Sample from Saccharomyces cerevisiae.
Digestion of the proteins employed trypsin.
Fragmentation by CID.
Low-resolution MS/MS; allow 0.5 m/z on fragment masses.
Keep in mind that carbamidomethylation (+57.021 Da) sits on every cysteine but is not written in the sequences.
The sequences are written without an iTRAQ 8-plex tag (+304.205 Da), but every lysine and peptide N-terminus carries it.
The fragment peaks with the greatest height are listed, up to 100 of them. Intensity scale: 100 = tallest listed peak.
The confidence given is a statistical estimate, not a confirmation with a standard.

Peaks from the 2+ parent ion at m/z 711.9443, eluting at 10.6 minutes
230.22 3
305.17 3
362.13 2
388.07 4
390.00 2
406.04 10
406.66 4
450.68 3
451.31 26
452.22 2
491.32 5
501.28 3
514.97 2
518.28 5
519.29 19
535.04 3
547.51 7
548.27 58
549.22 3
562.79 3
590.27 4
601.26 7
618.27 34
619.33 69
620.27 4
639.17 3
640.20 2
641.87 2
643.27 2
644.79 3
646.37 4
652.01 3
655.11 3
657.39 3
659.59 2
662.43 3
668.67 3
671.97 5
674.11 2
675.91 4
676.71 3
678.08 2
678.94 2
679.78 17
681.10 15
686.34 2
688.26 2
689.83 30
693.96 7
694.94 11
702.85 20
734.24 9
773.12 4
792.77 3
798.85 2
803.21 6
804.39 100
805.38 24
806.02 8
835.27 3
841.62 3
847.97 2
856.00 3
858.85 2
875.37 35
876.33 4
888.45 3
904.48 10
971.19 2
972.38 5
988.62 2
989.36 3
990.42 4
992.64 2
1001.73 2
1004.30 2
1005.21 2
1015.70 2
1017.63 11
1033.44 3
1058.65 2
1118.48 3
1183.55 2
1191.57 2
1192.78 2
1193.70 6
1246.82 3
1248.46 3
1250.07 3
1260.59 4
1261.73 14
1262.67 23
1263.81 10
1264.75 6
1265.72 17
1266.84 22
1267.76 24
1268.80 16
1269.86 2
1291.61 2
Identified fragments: 406.04 (b1); 451.31 (y1); 452.22 (y1 13C); 491.32 (a2); 501.28 (b2-H2O); 519.29 (b2); 548.27 (y2); 549.22 (y2 13C); 590.27 (a3); 618.27 (b3); 619.33 (y3); 620.27 (y3 13C); 702.85 (precursor-H2O²⁺); 734.24 (y4); 804.39 (b5); 875.37 (b6); 876.33 (b6 13C); 904.48 (y6); 972.38 (b7); 1017.63 (y7)
Match: TIVADAPK, probability 0.99
Modifications: only the fixed ones; Precursor mass error: +2.6 ppm; Cleavages seen: 7 of 7; Source protein: Myosin tail region-interacting protein MTI1 (BBC1, P47068); Residues: 194-201; Organism: Saccharomyces cerevisiae; Precursor neutral mass: 1421.874 Da; Order not fixed by the main ion series: none